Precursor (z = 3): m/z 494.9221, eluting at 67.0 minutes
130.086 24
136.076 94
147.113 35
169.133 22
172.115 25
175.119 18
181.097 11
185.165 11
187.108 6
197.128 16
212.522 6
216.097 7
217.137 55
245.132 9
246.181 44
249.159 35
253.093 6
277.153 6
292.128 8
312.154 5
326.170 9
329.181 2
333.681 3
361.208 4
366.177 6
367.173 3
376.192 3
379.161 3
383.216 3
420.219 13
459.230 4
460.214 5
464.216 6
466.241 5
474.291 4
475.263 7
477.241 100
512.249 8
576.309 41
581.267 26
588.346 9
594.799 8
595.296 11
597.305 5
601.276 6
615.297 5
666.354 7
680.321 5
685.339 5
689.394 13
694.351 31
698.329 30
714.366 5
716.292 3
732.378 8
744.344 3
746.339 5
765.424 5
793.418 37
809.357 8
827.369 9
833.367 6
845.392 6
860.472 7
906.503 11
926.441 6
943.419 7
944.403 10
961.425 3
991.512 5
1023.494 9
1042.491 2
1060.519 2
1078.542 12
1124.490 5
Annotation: y1 = 147.113 | y2 = 246.181 | y3 = 361.208 | y4 = 474.291 | y6 = 732.378 | y7 = 860.472 | y8 = 991.512 | y9 = 1078.542 | y11(2+) = 685.339 | b2 = 277.153 | b6(2+) = 376.192 | y1-17 = 130.086 | y6-18 = 714.366 | y10-18(2+) = 594.799 | y10-17(2+) = 595.296 | a2 = 249.159 | internal YQS = 379.161 | Imm-Y = 136.076
Proposed sequence: LYQSMKEELDVK 0.99
PTMs: none
Share of listed intensity explained: 31%
Backbone bonds with an ion: 10 of 11
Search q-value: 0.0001
Source protein: Proliferation marker protein Ki-67 (Mki67, E9PVX6)
Species: Mus musculus
Neutral mass: 1481.744 Da
Residues whose order the peaks leave open: none
Apparently also in the isolation window: SQIHDIVLVGGSTR [z=3] - y1 = 175.119 | b2 = 216.097 | b3 = 329.181 | y4 = 420.219 | b4 = 466.241 | y5 = 477.241 | y6 = 576.309 | b5 = 581.267 | y7 = 689.394 | b6 = 694.351 | b7 = 793.418 | b8 = 906.503

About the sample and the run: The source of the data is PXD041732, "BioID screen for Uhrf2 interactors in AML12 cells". Species: Mus musculus. The sample: strain: AML12; material: hepatocyte cell line cells; genotype: doxycycline-inducible Uhrf2-BioID; treatment: doxycycline + MG-132; dose: doxycycline 10 ug/ml, MG-132 5 uM; medium: DMEM, 10% FBS, 1% penicillin/streptomycin, 50 uM biotin; extract: streptavidin pull-down of biotinylated proteins. Peptides were produced with trypsin as the protease. Spectrometer: Q Exactive HF.